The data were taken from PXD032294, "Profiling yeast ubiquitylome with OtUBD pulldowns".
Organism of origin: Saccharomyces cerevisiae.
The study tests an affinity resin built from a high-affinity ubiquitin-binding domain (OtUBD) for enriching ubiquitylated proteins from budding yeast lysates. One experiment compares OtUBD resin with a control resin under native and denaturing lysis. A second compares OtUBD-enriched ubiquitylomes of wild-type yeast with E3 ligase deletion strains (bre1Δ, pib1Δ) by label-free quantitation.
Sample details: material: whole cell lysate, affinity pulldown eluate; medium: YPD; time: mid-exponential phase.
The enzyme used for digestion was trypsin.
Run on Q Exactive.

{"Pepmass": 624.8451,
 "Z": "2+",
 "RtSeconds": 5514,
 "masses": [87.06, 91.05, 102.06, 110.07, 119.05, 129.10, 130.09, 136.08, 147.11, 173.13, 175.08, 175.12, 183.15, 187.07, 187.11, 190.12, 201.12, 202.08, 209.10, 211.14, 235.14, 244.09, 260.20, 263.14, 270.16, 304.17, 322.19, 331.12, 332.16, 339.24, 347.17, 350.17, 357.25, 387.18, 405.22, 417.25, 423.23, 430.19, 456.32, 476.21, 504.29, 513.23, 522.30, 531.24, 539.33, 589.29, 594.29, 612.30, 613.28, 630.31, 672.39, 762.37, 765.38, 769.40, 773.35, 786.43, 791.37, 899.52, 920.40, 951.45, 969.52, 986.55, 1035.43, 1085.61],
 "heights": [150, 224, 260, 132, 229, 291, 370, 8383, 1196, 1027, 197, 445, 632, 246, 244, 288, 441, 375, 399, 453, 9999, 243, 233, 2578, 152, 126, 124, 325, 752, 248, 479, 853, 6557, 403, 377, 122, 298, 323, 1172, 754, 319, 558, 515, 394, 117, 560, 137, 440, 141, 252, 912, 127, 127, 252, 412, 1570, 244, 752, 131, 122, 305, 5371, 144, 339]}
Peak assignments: 147.11 is y1 | 260.20 is y2 | 357.25 is y3 | 456.32 is y4 | 672.39 is y6 | 786.43 is y7 | 899.52 is y8 | 986.55 is y9 | 1085.61 is y10 | 263.14 is b2 | 350.17 is b3 | 129.10 is y1-H2O | 130.09 is y1-NH3 | 339.24 is y3-H2O | 769.40 is y7-NH3 | 969.52 is y9-NH3 | 332.16 is b3-H2O | 235.14 is a2 | 173.13 is int SL-CO | 183.15 is int PI-CO | 187.11 is int VS | 201.12 is int SL | 202.08 is int NS | 211.14 is int PI | 331.12 is int NSE | 430.19 is int NSEV | 87.06 is immonium N | 102.06 is immonium E | 136.08 is immonium Y
Peptide candidates: {"YVSLNSEVPIK": "almost certain, 99%"}
Modified residues: none | Chemical formula: C57H93N13O18 | Calculated monoisotopic mass: 1247.6762 Da | Precursor error: -0.4 ppm | Explained intensity: 82% | Backbone bonds with an ion: 9 of 10 | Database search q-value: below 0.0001 | Order not shown by the fragments: S6-E7